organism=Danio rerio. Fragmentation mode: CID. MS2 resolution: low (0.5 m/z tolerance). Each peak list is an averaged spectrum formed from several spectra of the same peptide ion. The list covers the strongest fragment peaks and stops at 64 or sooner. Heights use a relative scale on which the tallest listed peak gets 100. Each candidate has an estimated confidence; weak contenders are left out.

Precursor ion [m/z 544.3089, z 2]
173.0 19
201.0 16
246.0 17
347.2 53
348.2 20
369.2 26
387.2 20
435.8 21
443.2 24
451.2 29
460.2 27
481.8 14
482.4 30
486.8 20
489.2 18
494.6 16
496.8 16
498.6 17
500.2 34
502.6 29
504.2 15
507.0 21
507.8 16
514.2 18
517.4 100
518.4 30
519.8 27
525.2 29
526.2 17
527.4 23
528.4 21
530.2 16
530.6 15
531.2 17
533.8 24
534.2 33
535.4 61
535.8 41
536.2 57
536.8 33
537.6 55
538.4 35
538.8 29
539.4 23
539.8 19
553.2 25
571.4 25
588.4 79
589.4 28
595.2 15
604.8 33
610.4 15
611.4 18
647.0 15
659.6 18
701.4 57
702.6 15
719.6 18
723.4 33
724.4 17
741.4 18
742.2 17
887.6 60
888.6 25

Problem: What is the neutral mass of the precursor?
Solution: Applying (m/z − 1.00728) × 2 yields 1086.603 Da.

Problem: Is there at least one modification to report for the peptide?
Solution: No.

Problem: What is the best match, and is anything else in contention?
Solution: SIGEIAGLTAR
Estimated probability: 99%
Close rivals: none found

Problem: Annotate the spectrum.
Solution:
m/z 173.0: a2
m/z 201.0: b2
m/z 246.0: y2
m/z 347.2: y3
m/z 369.2: b4-H2O
m/z 387.2: b4
m/z 460.2: y4
m/z 500.2: b5
m/z 517.4: y5
m/z 518.4: y5 iso1
m/z 535.4: p-H2O++
m/z 553.2: b6-H2O
m/z 571.4: b6
m/z 588.4: y6
m/z 589.4: y6 iso1
m/z 610.4: b7-H2O
m/z 701.4: y7
m/z 702.6: y7 iso1
m/z 723.4: b8-H2O
m/z 724.4: b8-H2O iso1
m/z 741.4: b8
m/z 887.6: y9
m/z 888.6: y9 iso1

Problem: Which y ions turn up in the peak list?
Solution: y2, y3, y4, y5, y6, y7 and y9.

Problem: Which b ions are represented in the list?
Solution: b2, b4, b5, b6 and b8.

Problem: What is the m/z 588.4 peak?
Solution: The ion observed at m/z 588.4 is y6. It represents the last 6 residues (AGLTAR), charge 1+.

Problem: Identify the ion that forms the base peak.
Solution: m/z 517.4 is due to y5, that is, the last 5 residues (GLTAR), charge 1+.